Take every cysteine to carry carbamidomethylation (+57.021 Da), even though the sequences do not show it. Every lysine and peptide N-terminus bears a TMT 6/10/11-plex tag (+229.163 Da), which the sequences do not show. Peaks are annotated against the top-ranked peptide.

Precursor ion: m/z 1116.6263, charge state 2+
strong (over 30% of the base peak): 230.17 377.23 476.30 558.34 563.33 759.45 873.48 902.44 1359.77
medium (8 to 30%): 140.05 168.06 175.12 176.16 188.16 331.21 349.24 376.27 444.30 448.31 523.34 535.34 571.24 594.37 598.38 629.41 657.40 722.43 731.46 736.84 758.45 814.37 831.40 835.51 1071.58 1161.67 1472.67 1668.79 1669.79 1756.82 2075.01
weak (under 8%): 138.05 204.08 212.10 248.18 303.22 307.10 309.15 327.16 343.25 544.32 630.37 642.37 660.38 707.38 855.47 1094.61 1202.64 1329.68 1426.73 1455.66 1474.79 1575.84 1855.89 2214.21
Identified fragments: 376.27 is y1, 523.34 is y2, 594.37 is y3, 722.43 is y4, 835.51 is y5, 1161.67 is y8, 1359.77 is y10, 1474.79 is y11, 1575.84 is y12, 331.21 is b1, 444.30 is b2, 558.34 is b3, 657.40 is b4, 758.45 is b5, 873.48 is b6, 1071.58 is b8, 855.47 is b6-H2O, 303.22 is a1, 629.41 is a4, 309.15 is PTQ-H2O internal, 327.16 is PTQ internal, 230.17 is cleaved tag
Interpretation: TLNVTDPTPTQLQAFK (firm, 99%)
Modified residues: only the fixed ones
Intensity explained: 43%
Backbone bonds with an ion: 12 of 15
From protein: non-specific serine/threonine protein kinase (NEMVEDRAFT_v1g60102, A7RN75)
Location: 462-477
Taxon: Nematostella vectensis
Precursor neutral mass: 2231.238 Da
Order not fixed by the main ion series: P7-T8, P9-Q11

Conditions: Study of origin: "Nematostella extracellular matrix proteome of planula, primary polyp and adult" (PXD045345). Organism of origin: Nematostella vectensis. Conditions of this sample: material: decellularized mesoglea (extracellular matrix). Proteins were digested with trypsin. Recorded on Q Exactive.